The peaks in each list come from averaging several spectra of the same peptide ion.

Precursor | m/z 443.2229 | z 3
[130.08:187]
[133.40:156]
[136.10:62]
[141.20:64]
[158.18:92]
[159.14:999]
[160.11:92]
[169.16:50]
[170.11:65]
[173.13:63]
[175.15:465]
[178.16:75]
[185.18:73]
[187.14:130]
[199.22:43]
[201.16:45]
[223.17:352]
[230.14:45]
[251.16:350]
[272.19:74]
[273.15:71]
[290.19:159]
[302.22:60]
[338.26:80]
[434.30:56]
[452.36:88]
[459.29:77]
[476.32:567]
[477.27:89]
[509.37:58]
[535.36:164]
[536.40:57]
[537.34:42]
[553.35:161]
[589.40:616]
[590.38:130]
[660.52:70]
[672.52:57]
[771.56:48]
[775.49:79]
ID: HISNTWLWDR
ID confidence: 0.99
Modifications: none | Molecular formula: C61H86N18O16 | Backbone bonds with an ion: 8 of 9
Fragment assignments:
ion	m/z
y(1)	175.15
y(2)	290.19
y(3)	476.32
y(4)	589.40
y(5)	775.49
b(2)	251.16
b(3)	338.26
b(4)	452.36
b(5)	553.35
y(1)-NH3	158.18
y(2)-H2O	272.19
y(3)-NH3	459.29
b(4)-H2O	434.30
b(5)-H2O	535.36
a(2)	223.17
immonium W	159.14
y(3) M+1	477.27
b(5)-H2O M+1	536.40
y(4) M+1	590.38

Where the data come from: Taxonomy: Zea mays. Precursors were fragmented using HCD. Fragment tolerance: 0.5 m/z.